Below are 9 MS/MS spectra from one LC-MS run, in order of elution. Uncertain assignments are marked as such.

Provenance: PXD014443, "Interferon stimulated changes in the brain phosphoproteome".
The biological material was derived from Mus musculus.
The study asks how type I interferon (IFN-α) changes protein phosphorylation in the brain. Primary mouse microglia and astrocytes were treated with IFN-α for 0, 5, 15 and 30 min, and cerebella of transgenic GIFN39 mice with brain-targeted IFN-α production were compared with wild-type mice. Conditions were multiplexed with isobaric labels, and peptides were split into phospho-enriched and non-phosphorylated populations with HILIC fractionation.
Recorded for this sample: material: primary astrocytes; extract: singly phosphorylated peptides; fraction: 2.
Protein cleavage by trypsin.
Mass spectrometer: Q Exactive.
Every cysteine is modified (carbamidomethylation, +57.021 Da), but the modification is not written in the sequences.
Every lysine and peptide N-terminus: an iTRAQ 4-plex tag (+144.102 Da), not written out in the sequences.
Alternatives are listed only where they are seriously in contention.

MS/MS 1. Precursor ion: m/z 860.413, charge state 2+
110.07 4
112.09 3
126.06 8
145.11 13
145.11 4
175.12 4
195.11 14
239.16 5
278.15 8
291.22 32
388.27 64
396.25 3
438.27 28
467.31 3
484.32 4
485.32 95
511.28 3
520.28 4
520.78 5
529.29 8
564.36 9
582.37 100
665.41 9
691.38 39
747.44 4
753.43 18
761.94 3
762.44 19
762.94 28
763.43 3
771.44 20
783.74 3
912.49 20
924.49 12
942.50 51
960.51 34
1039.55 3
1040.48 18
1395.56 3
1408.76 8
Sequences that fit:
#1 HRPSS[+79.9663]PAT[+79.9663]PPPK [85%]
#2 HRPS[+79.9663]SPAT[+79.9663]PPPK [15%]
Too few site-determining ions to place the modification firmly.
From protein: Serine/arginine repetitive matrix protein 1 (Srrm1, Q52KI8)
Matched peaks, taking the likeliest candidate: 110.07: Imm-H; 112.09: Imm-R-NH3; 145.11: intact tag; 195.11: int PP; 291.22: y1; 388.27: y2; 438.27: b2; 467.31: y3-H2O; 485.32: y3; 564.36: y4-H2O; 582.37: y4; 665.41: y5-H3PO4; 691.38: b5-H3PO4; 1040.48: b8-H3PO4

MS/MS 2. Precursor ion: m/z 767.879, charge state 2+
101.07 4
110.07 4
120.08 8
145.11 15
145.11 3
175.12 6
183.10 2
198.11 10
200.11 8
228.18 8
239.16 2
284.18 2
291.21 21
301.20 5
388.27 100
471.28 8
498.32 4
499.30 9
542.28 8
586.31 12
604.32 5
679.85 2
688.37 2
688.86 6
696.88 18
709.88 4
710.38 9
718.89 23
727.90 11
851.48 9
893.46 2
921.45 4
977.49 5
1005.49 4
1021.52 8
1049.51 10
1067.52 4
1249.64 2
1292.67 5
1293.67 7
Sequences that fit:
#1 RTS[+79.9663]DSTFQPK [55%]
#2 RT[+79.9663]SDSTFQPK [20%]
#3 RTSDS[+79.9663]TFQPK [10%]
#4 RTSDST[+79.9663]FQPK [5%]
Too few site-determining ions to place the modification firmly.
From protein: Protein prune homolog 2 (Prune2, Q52KR3)
Matched peaks, taking the likeliest candidate: 101.07: Imm-Q; 120.08: Imm-F; 145.11: intact tag; 291.21: y1; 388.27: y2; 471.28: b3-H3PO4; 498.32: y3-H2O; 499.30: y3-NH3; 586.31: b4-H3PO4; 718.89: p-H3PO4^2+; 851.48: y6; 921.45: b7-H3PO4; 1049.51: b8-H3PO4

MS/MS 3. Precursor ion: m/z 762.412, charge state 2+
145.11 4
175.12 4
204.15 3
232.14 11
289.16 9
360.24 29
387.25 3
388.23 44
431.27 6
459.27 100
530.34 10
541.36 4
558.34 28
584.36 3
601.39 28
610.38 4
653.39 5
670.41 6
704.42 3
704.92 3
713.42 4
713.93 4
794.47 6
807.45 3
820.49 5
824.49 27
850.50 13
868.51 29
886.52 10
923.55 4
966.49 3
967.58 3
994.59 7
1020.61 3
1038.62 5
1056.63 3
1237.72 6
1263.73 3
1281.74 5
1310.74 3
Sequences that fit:
#1 SGVAVPTS[+79.9663]PKGR [98%]
From protein: Programmed cell death protein 4 (Pdcd4, Q61823)
Matched peaks: 145.11: intact tag; 175.12: y1; 204.15: a1; 232.14: b1; 289.16: b2; 360.24: a3; 388.23: b3; 431.27: a4; 459.27: b4; 530.34: a5; 558.34: b5; 584.36: y4-NH3; 601.39: y4; 670.41: y5-H3PO4; 713.42: p-H3PO4^2+; 713.93: p-H3PO4^2+ M+1; 868.51: y7-H3PO4; 966.49: y7; 967.58: y8-H3PO4; 1038.62: y9-H3PO4

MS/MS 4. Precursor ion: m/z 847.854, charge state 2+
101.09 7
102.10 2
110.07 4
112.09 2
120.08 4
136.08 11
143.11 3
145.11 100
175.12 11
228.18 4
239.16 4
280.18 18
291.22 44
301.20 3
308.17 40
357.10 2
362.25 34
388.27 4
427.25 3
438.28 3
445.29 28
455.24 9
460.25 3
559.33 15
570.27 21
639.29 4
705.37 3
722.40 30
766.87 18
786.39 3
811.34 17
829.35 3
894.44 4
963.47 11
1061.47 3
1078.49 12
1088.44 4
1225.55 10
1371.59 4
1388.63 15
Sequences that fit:
#1 YFDS[+79.9663]GDYNM[+15.9949]AK [99%]
Matched peaks: 120.08: Imm-F; 136.08: Imm-Y; 145.11: intact tag; 280.18: a1; 291.22: y1; 308.17: b1; 362.25: y2; 427.25: a2; 445.29: y3-CH4SO; 455.24: b2; 559.33: y4-CH4SO; 570.27: b3; 639.29: b4-H3PO4; 722.40: y5-CH4SO; 786.39: y5; 811.34: b6-H3PO4; 894.44: y7-CH4SO; 1088.44: b8-H3PO4

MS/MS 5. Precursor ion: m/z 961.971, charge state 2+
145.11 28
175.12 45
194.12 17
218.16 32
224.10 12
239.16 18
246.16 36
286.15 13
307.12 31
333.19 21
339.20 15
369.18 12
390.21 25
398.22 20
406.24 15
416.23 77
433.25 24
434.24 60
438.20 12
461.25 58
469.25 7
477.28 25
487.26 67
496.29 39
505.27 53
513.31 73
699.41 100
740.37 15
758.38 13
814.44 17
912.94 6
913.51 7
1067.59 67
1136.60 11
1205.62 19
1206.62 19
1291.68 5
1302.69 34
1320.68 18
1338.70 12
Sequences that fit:
#1 TSTAPSS[+79.9663]PGVDSVPLQR [90%]
#2 TSTAPS[+79.9663]SPGVDSVPLQR [10%]
Too few site-determining ions to place the modification firmly.
From protein: Catenin delta-2 (Ctnnd2, O35927)
Matched peaks, taking the likeliest candidate: 145.11: intact tag; 175.12: y1; 218.16: a1; 246.16: b1; 286.15: y2-NH3; 333.19: b2; 339.20: int PLQ; 369.18: int PGVD; 406.24: a3; 416.23: b3-H2O; 434.24: b3; 477.28: a4; 487.26: b4-H2O; 496.29: y4-NH3; 505.27: b4; 513.31: y4; 699.41: y6; 758.38: b7-H3PO4; 814.44: y7; 913.51: y8; 1067.59: y10; 1136.60: y11-H3PO4; 1320.68: y13-H3PO4

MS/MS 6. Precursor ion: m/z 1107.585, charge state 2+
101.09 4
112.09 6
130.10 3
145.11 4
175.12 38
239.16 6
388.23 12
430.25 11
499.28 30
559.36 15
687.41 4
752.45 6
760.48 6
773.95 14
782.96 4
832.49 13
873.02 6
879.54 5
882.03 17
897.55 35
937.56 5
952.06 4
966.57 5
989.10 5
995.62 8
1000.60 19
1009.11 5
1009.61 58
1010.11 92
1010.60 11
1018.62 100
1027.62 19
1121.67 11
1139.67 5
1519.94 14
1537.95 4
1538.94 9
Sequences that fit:
#1 ERS[+79.9663]PALKS[+79.9663]PLQSVVVR [90%]
From protein: Thyroid hormone receptor-associated protein 3 (Thrap3, Q569Z6)
Matched peaks: 112.09: Imm-R-NH3; 175.12: y1; 430.25: b2; 499.28: b3-H3PO4; 559.36: y5; 687.41: y6; 760.48: y13-H3PO4^2+; 879.54: y8-H2O; 897.55: y8; 966.57: y9-H3PO4; 1519.94: y13-H3PO4

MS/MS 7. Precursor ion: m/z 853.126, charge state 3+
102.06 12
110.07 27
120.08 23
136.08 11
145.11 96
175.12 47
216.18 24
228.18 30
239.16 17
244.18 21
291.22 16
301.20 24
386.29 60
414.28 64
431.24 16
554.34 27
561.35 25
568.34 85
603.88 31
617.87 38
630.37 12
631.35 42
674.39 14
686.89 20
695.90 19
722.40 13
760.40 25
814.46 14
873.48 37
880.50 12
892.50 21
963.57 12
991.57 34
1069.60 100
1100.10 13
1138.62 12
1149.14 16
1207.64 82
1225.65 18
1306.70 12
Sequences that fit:
#1 VGLFSSQKVSS[+79.9663]PVLETVQQR [95%]
From protein: Serine/arginine repetitive matrix protein 2 (Srrm2, Q8BTI8)
Matched peaks: 102.06: Imm-E; 120.08: Imm-F; 145.11: intact tag; 175.12: y1; 216.18: a1; 244.18: b1; 301.20: b2; 386.29: a3; 414.28: b3; 431.24: y3; 561.35: b4; 568.34: b8^2+; 617.87: b9^2+; 630.37: b5-H2O; 631.35: y5; 695.90: b11-H3PO4^2+; 760.40: y6; 873.48: y7; 1069.60: y9; 1138.62: y10-H3PO4; 1225.65: y11-H3PO4

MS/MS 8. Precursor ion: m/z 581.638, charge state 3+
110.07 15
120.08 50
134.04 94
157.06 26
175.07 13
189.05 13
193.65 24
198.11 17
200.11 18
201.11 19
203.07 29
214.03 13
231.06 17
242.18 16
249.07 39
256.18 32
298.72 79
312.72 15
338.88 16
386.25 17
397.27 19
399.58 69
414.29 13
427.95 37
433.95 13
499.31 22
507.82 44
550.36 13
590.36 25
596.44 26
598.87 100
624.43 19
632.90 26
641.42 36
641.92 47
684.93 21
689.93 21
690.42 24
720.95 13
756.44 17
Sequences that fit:
#1 RLPIFSRLS[+79.9663]ISDD [95%]
Matched peaks: 120.08: Imm-F; 134.04: y1; 175.07: int SD-CO; 203.07: int SD; 231.06: y2-H2O; 249.07: y2; 256.18: b3^2+; 312.72: b4^2+; 386.25: b5^2+; 397.27: b2-NH3; 414.29: b2; 499.31: b7-NH3^2+; 507.82: b7^2+; 596.44: a4; 598.87: b9-H3PO4^2+; 624.43: b4; 756.44: b12-H3PO4^2+

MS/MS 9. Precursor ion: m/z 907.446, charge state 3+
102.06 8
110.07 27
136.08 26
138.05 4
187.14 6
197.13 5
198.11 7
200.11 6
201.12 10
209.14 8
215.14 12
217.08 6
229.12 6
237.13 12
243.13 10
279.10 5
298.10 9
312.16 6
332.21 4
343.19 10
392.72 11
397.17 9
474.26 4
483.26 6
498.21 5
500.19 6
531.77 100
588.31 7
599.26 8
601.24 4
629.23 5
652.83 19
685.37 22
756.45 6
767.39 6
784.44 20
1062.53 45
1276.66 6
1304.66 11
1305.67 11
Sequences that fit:
#1 LY[+79.9663]PPVIS[+79.9663]VSRELSSPVTFPDGR [35%]
#2 LY[+79.9663]PPVISVS[+79.9663]RELSSPVTFPDGR [15%]
#3 LYPPVIS[+79.9663]VS[+79.9663]RELSSPVTFPDGR [10%]
Too few site-determining ions to place the modification firmly.
Matched peaks, taking the likeliest candidate: 102.06: Imm-E; 136.08: Imm-Y; 197.13: int PV; 201.12: int LS; 531.77: y10^2+; 588.31: y11^2+; 652.83: y12^2+; 1062.53: y10; 1304.66: y12; 1305.67: y12 M+1